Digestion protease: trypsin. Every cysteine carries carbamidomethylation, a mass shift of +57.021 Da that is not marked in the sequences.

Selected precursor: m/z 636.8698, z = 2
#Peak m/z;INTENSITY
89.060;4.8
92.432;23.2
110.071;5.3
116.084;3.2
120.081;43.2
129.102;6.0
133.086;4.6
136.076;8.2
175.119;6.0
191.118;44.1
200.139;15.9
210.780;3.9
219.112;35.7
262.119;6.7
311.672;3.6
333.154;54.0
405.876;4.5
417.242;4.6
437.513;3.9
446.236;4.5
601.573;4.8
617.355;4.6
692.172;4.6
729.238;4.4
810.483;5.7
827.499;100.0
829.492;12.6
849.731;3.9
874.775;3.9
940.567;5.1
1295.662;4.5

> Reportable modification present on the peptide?
None.

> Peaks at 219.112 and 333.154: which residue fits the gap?
The residue mass of asparagine (N) is 114.043, which matches the gap of 114.042.

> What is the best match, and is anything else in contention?
AFNLPLSLIER [very strong]

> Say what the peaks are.
* 120.081 = immonium F
* 175.119 = y1
* 191.118 = a2
* 219.112 = b2
* 262.119 = internal FN
* 333.154 = b3
* 417.242 = y3
* 446.236 = b4
* 617.355 = y5
* 810.483 = y7-NH3
* 827.499 = y7
* 940.567 = y8

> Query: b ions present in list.
b2, b3 and b4.

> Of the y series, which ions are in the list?
y1, y3, y5, y7 and y8.

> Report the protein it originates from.
Endoribonuclease YbeY (ybeY, O25775, Helicobacter pylori), residues 127 to 137.

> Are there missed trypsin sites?
None present.